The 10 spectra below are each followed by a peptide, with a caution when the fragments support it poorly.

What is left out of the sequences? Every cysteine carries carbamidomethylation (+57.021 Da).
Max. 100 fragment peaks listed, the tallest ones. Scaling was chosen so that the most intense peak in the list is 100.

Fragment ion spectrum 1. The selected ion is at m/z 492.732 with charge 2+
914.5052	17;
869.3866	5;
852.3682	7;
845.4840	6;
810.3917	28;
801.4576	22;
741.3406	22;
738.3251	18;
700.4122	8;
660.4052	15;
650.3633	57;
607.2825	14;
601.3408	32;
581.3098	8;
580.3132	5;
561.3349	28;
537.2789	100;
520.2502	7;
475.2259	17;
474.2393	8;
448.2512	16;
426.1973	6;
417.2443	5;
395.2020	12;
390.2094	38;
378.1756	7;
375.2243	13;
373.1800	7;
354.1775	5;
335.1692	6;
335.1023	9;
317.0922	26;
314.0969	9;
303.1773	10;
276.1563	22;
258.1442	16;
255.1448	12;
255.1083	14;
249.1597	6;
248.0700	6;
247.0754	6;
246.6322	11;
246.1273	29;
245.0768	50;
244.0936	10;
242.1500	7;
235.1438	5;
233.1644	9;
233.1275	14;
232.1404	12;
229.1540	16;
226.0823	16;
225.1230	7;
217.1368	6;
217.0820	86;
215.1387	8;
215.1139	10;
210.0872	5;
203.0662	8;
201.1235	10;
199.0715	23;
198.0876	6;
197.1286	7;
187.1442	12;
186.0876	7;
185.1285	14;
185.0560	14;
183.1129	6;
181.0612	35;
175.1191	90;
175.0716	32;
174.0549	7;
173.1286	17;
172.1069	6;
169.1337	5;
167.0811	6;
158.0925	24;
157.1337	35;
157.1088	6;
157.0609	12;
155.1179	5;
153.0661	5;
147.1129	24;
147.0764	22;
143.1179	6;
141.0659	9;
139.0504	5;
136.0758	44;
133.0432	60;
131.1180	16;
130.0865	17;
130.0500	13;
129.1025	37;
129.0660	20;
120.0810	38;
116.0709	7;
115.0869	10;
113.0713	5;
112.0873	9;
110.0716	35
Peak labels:
175.1191 y1+
303.1773 y3+
390.2094 y4+
537.2789 y5+
650.3633 y6+
810.3917 y7+
175.0716 b2+
335.1023 b3+
157.1088 y1-H2O+
158.0925 y1-NH3+
373.1800 y4-NH3+
520.2502 y5-NH3+
157.0609 b2-H2O+
317.0922 b3-H2O+
147.0764 a2+
112.0873 imm(R-NH3)
120.0810 imm(F)
133.0432 imm(C(cam))
Ranked matches:
1) SSCLFSGAR, 95%

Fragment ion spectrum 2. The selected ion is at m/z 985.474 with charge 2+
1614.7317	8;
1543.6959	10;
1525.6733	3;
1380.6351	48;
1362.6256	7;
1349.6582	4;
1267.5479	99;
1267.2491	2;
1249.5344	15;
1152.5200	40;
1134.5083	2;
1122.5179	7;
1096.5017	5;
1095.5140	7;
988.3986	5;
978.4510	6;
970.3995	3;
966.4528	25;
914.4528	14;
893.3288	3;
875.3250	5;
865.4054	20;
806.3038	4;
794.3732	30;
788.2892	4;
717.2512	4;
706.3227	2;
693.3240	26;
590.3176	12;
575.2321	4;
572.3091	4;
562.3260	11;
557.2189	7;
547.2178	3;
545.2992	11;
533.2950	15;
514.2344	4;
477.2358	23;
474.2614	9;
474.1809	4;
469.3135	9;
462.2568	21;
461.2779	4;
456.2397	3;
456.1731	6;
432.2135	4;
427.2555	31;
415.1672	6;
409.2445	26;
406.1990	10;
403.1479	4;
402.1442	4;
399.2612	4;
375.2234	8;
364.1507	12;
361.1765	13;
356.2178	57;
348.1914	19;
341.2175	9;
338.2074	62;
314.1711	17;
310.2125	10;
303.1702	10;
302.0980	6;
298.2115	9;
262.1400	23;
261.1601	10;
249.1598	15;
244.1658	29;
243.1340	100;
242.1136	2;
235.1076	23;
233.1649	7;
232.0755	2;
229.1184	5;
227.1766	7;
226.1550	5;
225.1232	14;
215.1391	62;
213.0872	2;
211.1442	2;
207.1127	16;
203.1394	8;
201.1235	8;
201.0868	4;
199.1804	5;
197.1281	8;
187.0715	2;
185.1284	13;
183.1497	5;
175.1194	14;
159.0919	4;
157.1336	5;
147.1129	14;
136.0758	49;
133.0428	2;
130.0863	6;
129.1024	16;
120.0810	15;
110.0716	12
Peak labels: nothing assigned
Ranked matches: not identified

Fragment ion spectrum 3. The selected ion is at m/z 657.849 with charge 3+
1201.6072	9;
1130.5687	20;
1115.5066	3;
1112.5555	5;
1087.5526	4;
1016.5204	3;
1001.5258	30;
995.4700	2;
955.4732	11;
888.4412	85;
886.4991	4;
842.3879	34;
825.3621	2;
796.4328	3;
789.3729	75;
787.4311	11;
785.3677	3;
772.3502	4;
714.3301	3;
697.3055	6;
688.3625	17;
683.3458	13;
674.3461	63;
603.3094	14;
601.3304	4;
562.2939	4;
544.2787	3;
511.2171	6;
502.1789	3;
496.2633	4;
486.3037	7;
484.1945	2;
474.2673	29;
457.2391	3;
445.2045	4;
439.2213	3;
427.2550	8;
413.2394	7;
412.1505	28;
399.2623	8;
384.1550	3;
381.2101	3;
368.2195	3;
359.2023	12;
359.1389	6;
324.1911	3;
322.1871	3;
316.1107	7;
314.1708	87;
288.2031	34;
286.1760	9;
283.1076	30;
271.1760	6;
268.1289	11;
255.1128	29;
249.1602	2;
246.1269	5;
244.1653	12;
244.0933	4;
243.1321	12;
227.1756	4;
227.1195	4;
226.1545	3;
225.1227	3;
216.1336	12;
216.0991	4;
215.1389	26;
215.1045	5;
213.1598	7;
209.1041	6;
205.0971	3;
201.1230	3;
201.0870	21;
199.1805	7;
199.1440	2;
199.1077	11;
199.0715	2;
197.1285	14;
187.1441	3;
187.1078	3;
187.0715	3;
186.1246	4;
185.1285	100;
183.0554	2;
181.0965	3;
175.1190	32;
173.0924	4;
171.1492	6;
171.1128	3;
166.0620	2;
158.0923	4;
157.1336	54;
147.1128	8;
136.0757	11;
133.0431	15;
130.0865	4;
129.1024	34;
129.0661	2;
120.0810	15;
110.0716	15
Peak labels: nothing assigned
Ranked matches: none found

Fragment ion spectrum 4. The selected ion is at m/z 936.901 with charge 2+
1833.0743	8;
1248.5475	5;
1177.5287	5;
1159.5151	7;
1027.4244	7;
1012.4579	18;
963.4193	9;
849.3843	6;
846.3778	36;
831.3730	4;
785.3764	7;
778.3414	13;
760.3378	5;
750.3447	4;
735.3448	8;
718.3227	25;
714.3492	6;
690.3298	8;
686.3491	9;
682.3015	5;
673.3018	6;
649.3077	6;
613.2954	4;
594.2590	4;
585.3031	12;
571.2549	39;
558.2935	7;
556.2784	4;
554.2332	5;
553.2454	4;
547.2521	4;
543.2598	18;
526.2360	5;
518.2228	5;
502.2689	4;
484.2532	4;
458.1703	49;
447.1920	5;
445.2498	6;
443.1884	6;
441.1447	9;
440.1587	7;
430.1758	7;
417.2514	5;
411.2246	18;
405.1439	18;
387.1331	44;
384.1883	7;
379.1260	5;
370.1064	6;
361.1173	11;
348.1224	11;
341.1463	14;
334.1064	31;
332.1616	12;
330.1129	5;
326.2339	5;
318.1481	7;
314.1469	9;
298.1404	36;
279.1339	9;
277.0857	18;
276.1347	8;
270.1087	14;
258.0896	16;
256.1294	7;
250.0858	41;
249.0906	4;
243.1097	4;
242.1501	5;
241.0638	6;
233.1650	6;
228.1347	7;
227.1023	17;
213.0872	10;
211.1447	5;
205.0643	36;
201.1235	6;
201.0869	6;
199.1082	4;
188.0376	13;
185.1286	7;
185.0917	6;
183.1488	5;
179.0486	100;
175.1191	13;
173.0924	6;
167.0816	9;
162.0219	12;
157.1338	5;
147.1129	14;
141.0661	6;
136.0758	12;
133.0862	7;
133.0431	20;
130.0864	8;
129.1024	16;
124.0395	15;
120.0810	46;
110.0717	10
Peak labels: nothing assigned
Ranked matches: unassigned

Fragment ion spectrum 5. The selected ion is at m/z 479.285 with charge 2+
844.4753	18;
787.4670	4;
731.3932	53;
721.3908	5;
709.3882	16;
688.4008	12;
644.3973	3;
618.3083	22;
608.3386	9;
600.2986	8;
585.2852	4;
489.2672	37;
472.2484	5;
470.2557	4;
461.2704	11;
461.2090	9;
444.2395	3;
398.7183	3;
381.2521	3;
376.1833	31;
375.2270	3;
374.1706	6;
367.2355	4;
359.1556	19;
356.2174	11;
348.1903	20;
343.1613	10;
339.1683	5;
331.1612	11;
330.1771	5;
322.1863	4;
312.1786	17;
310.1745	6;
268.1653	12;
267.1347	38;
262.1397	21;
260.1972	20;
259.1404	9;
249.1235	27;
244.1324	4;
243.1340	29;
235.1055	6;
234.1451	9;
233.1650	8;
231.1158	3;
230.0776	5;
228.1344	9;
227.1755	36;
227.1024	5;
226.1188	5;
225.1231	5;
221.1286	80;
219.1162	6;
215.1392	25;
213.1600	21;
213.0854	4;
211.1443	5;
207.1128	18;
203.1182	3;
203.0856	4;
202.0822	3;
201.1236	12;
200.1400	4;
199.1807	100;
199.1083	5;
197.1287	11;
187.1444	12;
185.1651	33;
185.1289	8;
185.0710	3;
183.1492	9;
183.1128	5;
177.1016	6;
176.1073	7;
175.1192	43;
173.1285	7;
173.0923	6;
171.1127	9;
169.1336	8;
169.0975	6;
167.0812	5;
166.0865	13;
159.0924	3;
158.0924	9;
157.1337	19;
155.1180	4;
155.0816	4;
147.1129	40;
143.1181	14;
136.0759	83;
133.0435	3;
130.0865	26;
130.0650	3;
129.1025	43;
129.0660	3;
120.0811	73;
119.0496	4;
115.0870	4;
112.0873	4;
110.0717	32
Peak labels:
147.1129 y1+
262.1397 y2+
376.1833 y3+
489.2672 y4+
618.3083 y5+
731.3932 y6+
844.4753 y7+
227.1755 b2+
129.1025 y1-H2O+
130.0865 y1-NH3+
244.1324 y2-H2O+
359.1556 y3-NH3+
600.2986 y5-H2O+
199.1807 a2+
343.1613 LND internal
356.2174 LLE internal
Ranked matches:
1) ILLELNDK, 99%

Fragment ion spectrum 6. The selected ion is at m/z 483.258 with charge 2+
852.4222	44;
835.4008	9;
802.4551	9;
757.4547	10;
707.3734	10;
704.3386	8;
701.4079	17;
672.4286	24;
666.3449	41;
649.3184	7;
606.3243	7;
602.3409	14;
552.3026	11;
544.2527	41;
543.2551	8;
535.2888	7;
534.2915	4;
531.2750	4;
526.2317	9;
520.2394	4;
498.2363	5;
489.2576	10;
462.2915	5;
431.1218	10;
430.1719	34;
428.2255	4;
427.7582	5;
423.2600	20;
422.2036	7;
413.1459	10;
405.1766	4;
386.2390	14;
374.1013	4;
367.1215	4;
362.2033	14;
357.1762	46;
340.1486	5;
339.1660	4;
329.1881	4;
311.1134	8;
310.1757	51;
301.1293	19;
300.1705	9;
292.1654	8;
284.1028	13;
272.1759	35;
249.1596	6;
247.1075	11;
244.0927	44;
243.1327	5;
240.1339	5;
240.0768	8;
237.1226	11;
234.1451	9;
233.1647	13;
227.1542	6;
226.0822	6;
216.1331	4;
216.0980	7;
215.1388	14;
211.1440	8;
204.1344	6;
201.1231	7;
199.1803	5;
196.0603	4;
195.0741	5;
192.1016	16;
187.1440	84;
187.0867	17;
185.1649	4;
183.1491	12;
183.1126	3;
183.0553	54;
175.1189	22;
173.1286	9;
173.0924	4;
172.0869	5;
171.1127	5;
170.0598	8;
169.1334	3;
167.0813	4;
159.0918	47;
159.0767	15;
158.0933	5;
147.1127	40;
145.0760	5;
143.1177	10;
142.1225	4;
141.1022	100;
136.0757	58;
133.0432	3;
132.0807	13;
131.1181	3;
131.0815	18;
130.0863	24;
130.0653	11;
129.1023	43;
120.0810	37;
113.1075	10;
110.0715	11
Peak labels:
147.1127 y1+
310.1757 y2+
423.2600 y3+
552.3026 y4+
666.3449 y5+
852.4222 y6+
300.1705 b2+
543.2551 b4+
129.1023 y1-H2O+
130.0863 y1-NH3+
292.1654 y2-H2O+
534.2915 y4-H2O+
649.3184 y5-NH3+
835.4008 y6-NH3+
526.2317 b4-NH3+
272.1759 a2+
339.1660 NEL-H2O internal
357.1762 NEL internal
430.1719 WNE internal
520.2394 NELY internal
136.0757 imm(Y)
159.0918 imm(W)
Ranked matches:
1) IWNELYK, 95%

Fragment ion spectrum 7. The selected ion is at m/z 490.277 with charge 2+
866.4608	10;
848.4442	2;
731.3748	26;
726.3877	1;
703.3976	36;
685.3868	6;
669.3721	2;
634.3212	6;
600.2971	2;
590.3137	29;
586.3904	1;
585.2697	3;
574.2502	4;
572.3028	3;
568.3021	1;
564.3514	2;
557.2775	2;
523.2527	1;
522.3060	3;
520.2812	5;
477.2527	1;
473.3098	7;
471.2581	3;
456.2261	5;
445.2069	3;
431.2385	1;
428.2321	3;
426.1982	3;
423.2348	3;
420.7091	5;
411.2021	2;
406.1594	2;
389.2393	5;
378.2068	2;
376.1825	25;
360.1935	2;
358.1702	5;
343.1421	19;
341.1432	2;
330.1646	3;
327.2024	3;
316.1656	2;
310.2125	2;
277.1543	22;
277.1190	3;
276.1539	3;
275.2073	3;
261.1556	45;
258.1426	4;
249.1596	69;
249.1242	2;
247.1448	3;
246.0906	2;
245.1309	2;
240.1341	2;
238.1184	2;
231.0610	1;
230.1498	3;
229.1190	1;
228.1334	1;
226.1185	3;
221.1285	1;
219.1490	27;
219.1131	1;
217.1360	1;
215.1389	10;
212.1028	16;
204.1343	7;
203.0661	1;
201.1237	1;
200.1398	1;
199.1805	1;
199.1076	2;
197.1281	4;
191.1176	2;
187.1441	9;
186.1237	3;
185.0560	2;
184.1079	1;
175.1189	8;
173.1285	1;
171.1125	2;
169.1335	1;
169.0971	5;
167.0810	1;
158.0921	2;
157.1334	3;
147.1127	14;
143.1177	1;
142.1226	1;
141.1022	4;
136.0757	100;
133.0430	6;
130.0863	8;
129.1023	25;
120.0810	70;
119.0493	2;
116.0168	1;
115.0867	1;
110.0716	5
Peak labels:
147.1127 y1+
204.1343 y2+
261.1556 y3+
376.1825 y4+
590.3137 y6+
703.3976 y7+
866.4608 y8+
277.1543 b2+
129.1023 y1-H2O+
130.0863 y1-NH3+
186.1237 y2-H2O+
358.1702 y4-H2O+
471.2581 y5-H2O+
572.3028 y6-H2O+
685.3868 y7-H2O+
848.4442 y8-H2O+
249.1596 a2+
187.1441 LT-CO internal
197.1281 LT-H2O internal
201.1237 LD-CO internal
215.1389 LT internal
229.1190 LD internal
330.1646 TLD internal
136.0757 imm(Y)
Ranked matches:
1) LYLTLDGGK, 98%

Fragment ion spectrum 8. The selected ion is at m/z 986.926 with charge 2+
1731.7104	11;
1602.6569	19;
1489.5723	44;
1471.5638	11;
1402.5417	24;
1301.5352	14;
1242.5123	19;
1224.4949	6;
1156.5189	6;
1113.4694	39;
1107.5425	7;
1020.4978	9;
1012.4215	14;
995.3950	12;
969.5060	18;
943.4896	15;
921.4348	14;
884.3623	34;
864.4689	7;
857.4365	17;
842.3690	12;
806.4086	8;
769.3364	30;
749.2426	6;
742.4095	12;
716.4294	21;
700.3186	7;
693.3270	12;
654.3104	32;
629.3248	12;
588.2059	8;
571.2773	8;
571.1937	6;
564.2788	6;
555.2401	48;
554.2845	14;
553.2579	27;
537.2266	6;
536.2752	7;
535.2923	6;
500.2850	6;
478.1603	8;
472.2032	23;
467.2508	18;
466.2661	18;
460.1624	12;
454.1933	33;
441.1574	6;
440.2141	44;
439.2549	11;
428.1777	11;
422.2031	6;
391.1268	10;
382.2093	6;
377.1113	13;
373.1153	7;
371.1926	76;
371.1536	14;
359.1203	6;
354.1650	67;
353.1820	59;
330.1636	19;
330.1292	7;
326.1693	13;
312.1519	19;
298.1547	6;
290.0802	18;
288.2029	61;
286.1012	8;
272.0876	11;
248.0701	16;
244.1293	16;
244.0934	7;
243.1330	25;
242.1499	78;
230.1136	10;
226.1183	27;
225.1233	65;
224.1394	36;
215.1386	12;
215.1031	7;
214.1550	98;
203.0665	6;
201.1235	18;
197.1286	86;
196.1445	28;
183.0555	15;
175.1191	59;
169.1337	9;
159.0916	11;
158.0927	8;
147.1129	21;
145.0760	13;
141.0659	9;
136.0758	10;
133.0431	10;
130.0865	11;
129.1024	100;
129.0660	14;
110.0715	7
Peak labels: nothing assigned
Ranked matches: none found

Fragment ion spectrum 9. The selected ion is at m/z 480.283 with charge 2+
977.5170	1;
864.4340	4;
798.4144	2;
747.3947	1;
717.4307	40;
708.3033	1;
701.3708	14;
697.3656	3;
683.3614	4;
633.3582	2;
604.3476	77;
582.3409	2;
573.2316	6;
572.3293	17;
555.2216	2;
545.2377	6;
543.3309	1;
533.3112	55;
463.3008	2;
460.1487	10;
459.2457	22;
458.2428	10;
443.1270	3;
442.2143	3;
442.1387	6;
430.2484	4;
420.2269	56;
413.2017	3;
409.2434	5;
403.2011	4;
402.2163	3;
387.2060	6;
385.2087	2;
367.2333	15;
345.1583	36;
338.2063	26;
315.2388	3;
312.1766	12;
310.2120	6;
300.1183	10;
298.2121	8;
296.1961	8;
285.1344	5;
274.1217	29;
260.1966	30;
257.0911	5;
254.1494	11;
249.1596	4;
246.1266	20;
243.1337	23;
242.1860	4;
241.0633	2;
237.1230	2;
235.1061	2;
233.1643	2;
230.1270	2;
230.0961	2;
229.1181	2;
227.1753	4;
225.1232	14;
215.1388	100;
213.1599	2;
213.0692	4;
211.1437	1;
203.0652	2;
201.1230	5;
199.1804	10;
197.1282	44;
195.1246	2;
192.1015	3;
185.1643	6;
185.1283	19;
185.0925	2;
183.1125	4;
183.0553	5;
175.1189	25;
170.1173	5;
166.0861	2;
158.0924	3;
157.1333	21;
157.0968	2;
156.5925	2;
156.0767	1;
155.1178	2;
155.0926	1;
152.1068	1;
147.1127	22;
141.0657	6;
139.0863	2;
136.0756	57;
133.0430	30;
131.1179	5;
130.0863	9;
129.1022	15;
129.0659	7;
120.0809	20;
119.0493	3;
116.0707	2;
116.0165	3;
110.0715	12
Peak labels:
147.1127 y1+
260.1966 y2+
420.2269 y3+
533.3112 y4+
604.3476 y5+
717.4307 y6+
243.1337 b2+
129.1022 y1-H2O+
130.0863 y1-NH3+
242.1860 y2-H2O+
402.2163 y3-H2O+
403.2011 y3-NH3+
225.1232 b2-H2O+
338.2063 b3-H2O+
409.2434 b4-H2O+
215.1388 a2+
157.1333 LA-CO internal
185.1283 LA internal
199.1804 LL-CO internal
227.1753 LL internal
246.1266 LC-CO internal
274.1217 LC internal
298.2121 LLA internal
345.1583 ALC internal
387.2060 LCL internal
458.2428 LALC internal
133.0430 imm(C(cam))
Ranked matches:
1) ELLALCLK, 98%

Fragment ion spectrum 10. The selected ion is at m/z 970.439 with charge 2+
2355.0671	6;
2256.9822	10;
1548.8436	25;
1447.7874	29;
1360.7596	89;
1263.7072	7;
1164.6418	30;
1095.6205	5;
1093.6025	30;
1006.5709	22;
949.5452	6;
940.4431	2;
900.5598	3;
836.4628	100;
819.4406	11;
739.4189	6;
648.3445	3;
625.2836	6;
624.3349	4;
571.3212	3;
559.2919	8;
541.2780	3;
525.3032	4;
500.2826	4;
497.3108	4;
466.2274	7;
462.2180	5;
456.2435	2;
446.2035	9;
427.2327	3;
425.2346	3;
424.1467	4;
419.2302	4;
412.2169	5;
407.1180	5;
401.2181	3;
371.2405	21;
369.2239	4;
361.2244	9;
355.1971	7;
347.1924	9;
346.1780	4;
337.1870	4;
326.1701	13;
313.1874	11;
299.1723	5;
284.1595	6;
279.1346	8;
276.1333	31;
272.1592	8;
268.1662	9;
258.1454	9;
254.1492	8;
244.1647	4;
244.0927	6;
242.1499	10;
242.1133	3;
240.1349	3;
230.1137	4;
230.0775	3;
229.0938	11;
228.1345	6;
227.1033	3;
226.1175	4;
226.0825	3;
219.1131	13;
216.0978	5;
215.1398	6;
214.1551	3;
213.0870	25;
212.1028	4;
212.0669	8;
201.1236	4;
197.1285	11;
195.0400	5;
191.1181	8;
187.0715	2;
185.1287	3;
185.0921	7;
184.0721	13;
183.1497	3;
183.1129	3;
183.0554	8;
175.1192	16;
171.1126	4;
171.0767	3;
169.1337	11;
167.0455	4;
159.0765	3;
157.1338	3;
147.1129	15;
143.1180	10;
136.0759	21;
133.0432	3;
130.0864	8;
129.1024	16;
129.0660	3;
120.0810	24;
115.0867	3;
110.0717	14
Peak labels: nothing assigned
Ranked matches: unassigned

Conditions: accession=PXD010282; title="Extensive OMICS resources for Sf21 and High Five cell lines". Organisms in this study: Spodoptera frugiperda and Trichoplusia ni. The proteins underwent trypsin digestion. The peak lists were processed by MaxQuant, which moves fragments of known charge to their 1+ m/z.